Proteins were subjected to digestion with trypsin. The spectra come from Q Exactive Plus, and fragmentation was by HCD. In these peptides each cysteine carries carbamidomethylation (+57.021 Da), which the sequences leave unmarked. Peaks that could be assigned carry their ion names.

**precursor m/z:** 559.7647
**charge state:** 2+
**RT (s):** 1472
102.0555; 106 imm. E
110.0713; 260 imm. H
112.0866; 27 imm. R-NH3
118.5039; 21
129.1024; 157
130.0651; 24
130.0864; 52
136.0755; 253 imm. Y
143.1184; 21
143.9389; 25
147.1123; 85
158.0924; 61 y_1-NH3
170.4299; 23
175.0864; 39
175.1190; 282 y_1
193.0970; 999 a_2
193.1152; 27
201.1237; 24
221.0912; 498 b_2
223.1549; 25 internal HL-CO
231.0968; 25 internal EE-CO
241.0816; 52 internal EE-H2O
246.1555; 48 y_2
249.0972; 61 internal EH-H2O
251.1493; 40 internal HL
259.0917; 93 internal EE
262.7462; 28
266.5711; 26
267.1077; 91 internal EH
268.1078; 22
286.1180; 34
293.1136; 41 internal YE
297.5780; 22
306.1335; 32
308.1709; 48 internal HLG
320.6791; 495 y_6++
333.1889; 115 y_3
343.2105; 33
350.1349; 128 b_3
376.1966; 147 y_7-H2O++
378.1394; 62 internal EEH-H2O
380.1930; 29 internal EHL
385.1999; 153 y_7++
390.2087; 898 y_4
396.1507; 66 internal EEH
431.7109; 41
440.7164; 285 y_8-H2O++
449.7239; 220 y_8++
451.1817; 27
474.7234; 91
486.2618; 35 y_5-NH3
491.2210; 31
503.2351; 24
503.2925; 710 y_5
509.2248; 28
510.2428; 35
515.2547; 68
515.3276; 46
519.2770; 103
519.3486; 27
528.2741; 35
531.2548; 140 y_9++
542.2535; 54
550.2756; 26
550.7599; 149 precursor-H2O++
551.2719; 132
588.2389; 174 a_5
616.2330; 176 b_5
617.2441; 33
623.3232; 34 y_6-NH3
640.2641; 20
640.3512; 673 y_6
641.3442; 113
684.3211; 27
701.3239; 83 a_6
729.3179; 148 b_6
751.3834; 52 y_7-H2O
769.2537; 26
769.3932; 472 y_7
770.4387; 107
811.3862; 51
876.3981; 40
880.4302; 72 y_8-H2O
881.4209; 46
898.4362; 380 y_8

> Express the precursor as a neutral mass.
Applying (m/z − 1.00728) × 2 yields 1117.515 Da.

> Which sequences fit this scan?
GYEEHLGSAR (99%)

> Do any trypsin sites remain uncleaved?
None.

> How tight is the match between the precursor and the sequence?
Computed m/z 559.7649, giving -0.3 ppm error.